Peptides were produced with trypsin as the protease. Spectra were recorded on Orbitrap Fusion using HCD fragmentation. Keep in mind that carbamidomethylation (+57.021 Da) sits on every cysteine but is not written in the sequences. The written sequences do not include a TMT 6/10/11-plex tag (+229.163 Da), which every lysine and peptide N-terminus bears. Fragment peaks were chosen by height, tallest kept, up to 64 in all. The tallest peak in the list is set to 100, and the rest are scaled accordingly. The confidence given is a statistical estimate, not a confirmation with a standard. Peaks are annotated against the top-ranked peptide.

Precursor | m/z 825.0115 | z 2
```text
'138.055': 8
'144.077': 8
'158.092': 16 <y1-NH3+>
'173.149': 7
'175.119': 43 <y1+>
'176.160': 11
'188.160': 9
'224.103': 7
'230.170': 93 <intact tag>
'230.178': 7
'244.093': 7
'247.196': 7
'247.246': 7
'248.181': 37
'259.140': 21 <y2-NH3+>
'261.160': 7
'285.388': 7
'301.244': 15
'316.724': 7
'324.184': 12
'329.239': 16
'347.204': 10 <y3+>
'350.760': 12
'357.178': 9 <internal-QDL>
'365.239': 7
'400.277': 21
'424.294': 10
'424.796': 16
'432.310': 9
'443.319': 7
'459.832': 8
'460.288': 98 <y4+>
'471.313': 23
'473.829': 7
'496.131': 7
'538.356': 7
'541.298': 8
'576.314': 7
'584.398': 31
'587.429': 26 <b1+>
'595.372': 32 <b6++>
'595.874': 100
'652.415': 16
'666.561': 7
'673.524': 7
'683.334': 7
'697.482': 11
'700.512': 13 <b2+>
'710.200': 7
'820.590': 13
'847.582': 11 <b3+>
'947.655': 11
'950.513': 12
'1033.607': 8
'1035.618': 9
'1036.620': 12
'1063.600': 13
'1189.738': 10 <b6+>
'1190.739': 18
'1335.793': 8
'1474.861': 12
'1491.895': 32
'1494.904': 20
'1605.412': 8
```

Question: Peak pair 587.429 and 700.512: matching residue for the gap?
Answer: That is a gap of 113.083, so it matches leucine or isoleucine (L/I) (residue mass 113.084).

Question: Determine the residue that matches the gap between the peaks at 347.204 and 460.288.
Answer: The interval measures 113.084 and matches leucine or isoleucine (L/I), residue mass 113.084.

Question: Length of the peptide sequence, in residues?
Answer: Residues: 10.

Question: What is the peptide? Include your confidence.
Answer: KLFVQDLATR [firm]

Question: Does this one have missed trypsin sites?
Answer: Count: 1. Location: after K1.

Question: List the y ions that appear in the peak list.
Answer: y1, y3 and y4.